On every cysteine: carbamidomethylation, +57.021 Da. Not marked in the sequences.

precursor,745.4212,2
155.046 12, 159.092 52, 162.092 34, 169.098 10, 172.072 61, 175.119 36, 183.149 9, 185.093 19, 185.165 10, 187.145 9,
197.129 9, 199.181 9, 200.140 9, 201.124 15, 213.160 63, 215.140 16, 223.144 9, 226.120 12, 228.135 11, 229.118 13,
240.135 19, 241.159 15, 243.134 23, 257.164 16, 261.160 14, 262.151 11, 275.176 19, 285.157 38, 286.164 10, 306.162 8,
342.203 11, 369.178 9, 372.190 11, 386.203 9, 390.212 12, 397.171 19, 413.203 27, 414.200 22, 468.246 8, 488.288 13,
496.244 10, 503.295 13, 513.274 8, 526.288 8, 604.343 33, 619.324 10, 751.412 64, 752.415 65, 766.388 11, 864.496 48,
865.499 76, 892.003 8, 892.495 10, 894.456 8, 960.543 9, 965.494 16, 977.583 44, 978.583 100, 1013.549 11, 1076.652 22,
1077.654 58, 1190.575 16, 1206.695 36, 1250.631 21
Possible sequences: {"GNLEVLLFTLQSR": "99%"}
Calculated mass: 1488.8300 Da
Error: -1.5 ppm
Explained intensity: 33%
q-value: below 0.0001
Neutral mass: 1488.828 Da
Stretches of unproven order: G1-N2
Ions assigned: 155.046 b2-NH3 | 172.072 b2 | 175.119 y1 | 257.164 a3 | 262.151 y2 | 285.157 b3 | 342.203 internal LEV | 386.203 a4 | 390.212 y3 | 397.171 b4-NH3 | 414.200 b4 | 496.244 b5-NH3 | 503.295 y4 | 604.343 y5 | 751.412 y6 | 864.496 y7 | 977.583 y8 | 1076.652 y9

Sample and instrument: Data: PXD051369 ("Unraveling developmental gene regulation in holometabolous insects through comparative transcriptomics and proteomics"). Sample from Bombyx mori. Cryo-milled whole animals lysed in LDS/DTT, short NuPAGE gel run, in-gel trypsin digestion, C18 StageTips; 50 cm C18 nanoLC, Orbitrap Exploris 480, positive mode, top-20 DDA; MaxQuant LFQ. Sample conditions: material: whole animal; time: pupa, day 3 post-pupation; stage: pupa. Proteolysis: trypsin. MS/MS on Orbitrap Exploris 480, fragmentation by HCD.